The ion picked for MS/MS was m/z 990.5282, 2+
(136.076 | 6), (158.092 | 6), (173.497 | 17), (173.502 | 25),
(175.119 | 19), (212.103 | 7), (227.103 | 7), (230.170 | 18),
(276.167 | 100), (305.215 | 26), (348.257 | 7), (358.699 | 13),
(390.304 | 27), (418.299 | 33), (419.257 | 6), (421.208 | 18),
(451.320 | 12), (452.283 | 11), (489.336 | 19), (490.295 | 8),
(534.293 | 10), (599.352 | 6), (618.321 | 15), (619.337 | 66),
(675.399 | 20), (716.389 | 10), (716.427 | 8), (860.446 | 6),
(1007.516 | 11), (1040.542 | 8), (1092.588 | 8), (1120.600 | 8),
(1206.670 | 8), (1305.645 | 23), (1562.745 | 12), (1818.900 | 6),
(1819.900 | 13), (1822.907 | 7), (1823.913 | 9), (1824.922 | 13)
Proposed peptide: (tmtpro)-IAADMSNLIENLDTR
Confidence in the match: 90%
Competing matches: none close
Mods: a TMTpro tag on the N-terminus
Elemental formula: C77[13C]7H143N21[15N]2O29S
Monoisotopic mass: 1979.0318 Da
Cleavages seen: 8 of 14
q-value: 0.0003
Source protein: Phospholipase D1 (Pld1, P70496)
Protein positions: 17-31
Species: Rattus norvegicus
Residues whose order the peaks leave open: A3-D4, M5-N7, I9-E10, N11-D13
Fragment annotation: y1-NH3 158.092 | y1 175.119 | y2 276.167 | tag ion 305.215 | a1 390.304 | b1 418.299 | b2 489.336 | y5 618.321 | b4 675.399 | y7 860.446 | b7 1007.516 | b8 1120.600 | y11 1305.645 | y14 1562.745

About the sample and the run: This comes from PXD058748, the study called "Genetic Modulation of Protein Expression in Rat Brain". The origin of the sample is Rattus norvegicus. The sample: material: whole brain. Cleavage enzyme: trypsin. Mass spectrometer: Orbitrap Fusion. Fragmentation method: HCD.